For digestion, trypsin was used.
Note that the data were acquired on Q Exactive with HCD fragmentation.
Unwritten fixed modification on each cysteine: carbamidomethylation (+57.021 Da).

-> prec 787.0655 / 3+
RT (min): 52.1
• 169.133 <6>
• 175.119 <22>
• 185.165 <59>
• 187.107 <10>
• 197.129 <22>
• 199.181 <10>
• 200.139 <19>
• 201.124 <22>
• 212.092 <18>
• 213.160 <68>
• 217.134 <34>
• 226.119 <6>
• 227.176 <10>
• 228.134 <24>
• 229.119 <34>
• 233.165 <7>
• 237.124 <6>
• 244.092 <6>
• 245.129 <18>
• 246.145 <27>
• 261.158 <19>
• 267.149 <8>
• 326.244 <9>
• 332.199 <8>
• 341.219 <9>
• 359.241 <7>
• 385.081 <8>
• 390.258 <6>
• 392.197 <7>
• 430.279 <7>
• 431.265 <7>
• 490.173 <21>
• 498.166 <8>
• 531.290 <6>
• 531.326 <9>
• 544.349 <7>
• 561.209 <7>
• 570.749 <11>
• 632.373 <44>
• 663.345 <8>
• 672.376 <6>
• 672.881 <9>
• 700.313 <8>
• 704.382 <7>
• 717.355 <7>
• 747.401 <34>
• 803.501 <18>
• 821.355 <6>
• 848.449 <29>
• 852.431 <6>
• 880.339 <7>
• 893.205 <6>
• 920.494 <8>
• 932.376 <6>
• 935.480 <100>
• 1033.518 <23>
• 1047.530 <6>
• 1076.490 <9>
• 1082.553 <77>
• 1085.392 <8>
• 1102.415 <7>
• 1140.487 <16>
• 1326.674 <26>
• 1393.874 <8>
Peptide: IVIFACGTGNPFFSTDTTAALR - 0.99
Modifications: only the fixed ones
Elemental formula: C106H163N27O32S
Matched intensity: 58%
Cleavages seen: 14 of 21
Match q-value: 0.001
Protein: Uridylate kinase (pyrH, A3DE57)
Position in protein: 126-147
Organism: Acetivibrio thermocellus
Observed mass: 2358.175 Da
Order not shown by the fragments: I1-V2, F4-A5, G7-N10, P11-F12, A20-L21
Fragment ions: 175.119 [y1] | 359.241 [y3] | 430.279 [y4] | 531.326 [y5] | 632.373 [y6] | 747.401 [y7] | 848.449 [y8] | 935.480 [y9] | 1082.553 [y10] | 1326.674 [y12] | 213.160 [b2] | 326.244 [b3] | 544.349 [b5] | 704.382 [b6] | 1033.518 [b10] | 185.165 [a2] | 217.134 [int. PF-CO] | 233.165 [int. IF-CO] | 245.129 [int. PF] | 261.158 [int. IF] | 332.199 [int. IFA] | 392.197 [int. PFF] | 431.265 [int. VIFA]